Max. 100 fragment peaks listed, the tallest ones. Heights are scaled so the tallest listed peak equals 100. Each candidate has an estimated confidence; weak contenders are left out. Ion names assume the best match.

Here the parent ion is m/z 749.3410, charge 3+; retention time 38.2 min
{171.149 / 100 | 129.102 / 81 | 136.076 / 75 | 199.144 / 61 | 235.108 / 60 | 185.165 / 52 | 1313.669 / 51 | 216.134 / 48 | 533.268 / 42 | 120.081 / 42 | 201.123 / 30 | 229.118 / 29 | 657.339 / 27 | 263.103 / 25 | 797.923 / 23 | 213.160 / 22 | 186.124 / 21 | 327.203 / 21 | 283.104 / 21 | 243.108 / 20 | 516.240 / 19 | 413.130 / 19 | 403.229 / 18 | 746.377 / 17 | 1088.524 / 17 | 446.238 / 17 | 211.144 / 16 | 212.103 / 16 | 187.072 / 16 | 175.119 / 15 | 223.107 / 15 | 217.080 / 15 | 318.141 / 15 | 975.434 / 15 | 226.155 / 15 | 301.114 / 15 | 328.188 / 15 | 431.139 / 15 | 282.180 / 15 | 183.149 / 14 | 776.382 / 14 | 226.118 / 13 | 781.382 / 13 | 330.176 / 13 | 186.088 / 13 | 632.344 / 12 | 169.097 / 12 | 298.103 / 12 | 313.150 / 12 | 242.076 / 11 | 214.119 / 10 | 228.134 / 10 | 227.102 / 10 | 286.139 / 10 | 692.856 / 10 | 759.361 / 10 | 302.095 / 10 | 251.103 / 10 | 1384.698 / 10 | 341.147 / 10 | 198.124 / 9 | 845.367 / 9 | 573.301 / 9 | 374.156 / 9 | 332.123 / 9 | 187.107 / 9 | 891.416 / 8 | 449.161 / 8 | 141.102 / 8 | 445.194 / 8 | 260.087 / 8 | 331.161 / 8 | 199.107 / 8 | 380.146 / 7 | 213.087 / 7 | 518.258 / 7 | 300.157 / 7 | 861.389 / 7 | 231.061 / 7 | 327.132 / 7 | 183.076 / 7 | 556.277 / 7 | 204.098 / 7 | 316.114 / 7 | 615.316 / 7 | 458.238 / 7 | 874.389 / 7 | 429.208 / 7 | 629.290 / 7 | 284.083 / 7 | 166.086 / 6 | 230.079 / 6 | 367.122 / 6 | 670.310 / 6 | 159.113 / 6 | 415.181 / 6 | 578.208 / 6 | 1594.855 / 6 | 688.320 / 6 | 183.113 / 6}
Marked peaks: 204.098 (y2+), 318.141 (y3+), 446.238 (y4+), 533.268 (y5+), 632.344 (y6+), 776.382 (y8+), 891.416 (y9+), 199.144 (b2+), 328.188 (b3+), 186.088 (y2-H2O+), 187.072 (y2-NH3+), 301.114 (y3-NH3+), 429.208 (y4-NH3+), 516.240 (y5-NH3+), 615.316 (y6-NH3+), 759.361 (y8-NH3+), 874.389 (y9-NH3+), 845.367 (b8-H2O+), 171.149 (a2+), 242.076 (int. DGS-H2O), 260.087 (int. DGS), 286.139 (int. LDG), 298.103 (int. EAD-H2O), 300.157 (int. VEA), 316.114 (int. EAD), 330.176 (int. SKN), 331.161 (int. GSVS), 380.146 (int. YTD), 415.181 (int. VEAD), 431.139 (int. EADD), 445.194 (int. TDLD), 458.238 (int. SKNQ), 120.081 (F immonium), 136.076 (Y immonium)
Top candidate: VVEADDFSYTDLDGSVSKNQG
Reliability: very strong
Also possible: n/a
Modified residues: none
Elemental formula: C95H144N24O39
Matched intensity: 37%
Bond coverage: 9 of 20
Neutral mass: 2245.001 Da
Specificity: one end was not made by the enzyme
Order not fixed by the main ion series: A4-L12, G14-S15, Q20-G21

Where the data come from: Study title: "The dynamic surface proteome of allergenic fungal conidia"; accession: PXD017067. Experimental condition: organism: Alternaria alternata; material: resting conidia. Peptides were produced with trypsin as the protease. Recorded on Q Exactive.